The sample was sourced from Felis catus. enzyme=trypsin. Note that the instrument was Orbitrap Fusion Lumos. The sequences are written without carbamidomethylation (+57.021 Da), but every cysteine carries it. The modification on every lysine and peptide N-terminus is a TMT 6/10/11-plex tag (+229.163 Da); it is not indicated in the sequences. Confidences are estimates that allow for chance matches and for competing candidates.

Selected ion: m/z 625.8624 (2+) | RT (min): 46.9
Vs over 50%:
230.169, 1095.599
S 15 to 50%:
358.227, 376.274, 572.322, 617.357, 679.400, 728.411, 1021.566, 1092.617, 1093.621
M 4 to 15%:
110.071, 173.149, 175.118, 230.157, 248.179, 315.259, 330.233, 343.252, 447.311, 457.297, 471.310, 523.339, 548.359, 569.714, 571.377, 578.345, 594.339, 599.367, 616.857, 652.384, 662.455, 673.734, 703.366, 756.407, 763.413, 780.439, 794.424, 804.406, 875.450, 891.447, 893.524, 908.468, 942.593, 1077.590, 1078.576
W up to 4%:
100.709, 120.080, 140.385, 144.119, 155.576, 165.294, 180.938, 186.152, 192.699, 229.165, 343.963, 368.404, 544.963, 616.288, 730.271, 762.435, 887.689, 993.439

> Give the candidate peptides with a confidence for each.
LNDMTAK
Confidence: firm, 99%

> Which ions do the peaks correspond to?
{"intact tag": 230.17, "a_1+": 315.26, "b_1+": 343.25, "y_1+": 376.27, "y_2+": 447.31, "b_2+": 457.30, "y_3+": 548.36, "b_3+": 572.32, "precursor-H2O++": 616.86, "y_4+": 679.40, "b_4+": 703.37, "y_5+": 794.42, "b_5+": 804.41, "b_6+": 875.45, "y_6-NH3+": 891.45, "y_6+": 908.47}

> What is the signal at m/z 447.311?
At m/z 447.311: y_2+, corresponding to the last 2 residues (AK), charge 1+.

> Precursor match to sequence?
Theory gives m/z 625.8626; the error is then -0.3 ppm.

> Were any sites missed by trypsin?
Count: 0.